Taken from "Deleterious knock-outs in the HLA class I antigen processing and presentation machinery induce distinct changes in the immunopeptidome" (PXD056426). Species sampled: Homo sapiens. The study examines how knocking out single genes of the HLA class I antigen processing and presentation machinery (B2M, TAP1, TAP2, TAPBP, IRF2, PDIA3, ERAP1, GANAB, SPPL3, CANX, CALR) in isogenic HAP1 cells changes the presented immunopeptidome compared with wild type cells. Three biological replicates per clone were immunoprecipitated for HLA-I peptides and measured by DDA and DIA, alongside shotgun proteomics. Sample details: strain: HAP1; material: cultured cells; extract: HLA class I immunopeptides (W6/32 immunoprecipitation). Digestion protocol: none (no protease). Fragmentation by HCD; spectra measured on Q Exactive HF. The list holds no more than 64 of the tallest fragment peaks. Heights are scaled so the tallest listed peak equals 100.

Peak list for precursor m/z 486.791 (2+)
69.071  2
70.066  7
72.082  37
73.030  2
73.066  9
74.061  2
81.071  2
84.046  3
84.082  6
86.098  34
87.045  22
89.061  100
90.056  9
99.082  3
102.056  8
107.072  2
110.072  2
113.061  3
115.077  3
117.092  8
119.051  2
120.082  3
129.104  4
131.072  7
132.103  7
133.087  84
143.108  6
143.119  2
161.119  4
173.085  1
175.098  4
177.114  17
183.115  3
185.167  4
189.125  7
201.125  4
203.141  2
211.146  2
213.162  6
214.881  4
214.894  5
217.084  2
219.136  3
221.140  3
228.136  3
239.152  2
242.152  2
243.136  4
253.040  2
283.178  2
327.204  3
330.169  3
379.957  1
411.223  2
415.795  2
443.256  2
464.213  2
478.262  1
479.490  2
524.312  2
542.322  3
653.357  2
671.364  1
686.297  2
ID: LESLVELGL
Confidence: 99%
PTMs: none; Molecular formula: C44H77N9O15; Explained intensity: 23%; Cleavages seen: 7 of 8; Protein's organism: Homo sapiens; Observed mass: 971.567 Da; Residues the ladder does not order: L1-E2
Interpreted peaks: 132.103: y1+, 189.125: y2+, 243.136: b2+, 330.169: b3+, 443.256: b4+, 542.322: b5+, 671.364: b6+, 524.312: b5-H2O+, 653.357: b6-H2O+, 72.082: Imm-V, 84.046: Imm-E-H2O, 86.098: Imm-L/I, 102.056: Imm-E